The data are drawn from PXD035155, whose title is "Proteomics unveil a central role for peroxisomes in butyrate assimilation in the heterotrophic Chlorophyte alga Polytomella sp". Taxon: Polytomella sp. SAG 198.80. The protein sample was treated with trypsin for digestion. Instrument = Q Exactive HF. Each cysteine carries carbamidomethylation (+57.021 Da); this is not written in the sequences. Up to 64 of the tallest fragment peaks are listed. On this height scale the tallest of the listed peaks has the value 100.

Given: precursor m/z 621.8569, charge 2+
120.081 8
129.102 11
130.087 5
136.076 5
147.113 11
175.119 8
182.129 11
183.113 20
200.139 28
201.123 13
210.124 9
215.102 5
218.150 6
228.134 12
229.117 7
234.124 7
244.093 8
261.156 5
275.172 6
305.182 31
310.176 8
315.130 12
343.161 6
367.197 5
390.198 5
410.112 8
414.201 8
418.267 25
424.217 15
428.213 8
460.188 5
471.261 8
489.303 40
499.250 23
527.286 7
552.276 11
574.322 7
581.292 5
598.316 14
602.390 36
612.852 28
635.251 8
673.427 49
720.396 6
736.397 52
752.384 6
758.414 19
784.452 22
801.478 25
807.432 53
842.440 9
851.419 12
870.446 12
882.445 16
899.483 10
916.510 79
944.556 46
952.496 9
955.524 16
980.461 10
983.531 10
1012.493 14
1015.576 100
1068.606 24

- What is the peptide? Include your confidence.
  QVVDQALAISAK
Estimated confidence: confident, 99%
Competing matches: none

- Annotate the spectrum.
  129.102 = y1-H2O+, 130.087 = y1-NH3+, 147.113 = y1+, 200.139 = a2+, 201.123 = y2-NH3+, 210.124 = b2-H2O+, 215.102 = internal-VD, 218.150 = y2+, 228.134 = b2+, 244.093 = internal-DQ, 305.182 = y3+, 310.176 = b3-NH3+, 315.130 = internal-DQA, 343.161 = internal-VDQ, 414.201 = internal-VDQA, 418.267 = y4+, 424.217 = b4-H2O+, 428.213 = internal-DQAL, 489.303 = y5+, 552.276 = b5-H2O+, 602.390 = y6+, 612.852 = precursor-H2O++, 673.427 = y7+, 736.397 = b7-H2O+, 784.452 = y8-NH3+, 801.478 = y8+, 807.432 = b8-H2O+, 899.483 = y9-NH3+, 916.510 = y9+, 1015.576 = y10+

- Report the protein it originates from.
  Acetyl-coenzyme A synthetase (PPAR00522_LOCUS11893, A0A6U0VSC6, Polytomella parva), residues 215 to 226.

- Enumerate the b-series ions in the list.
  b2.

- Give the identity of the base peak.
  m/z 1015.576 is identified as y10+, representing the last 10 residues (VDQALAISAK), charge 1+.

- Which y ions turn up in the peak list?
  y1, y2, y3, y4, y5, y6, y7, y8, y9 and y10.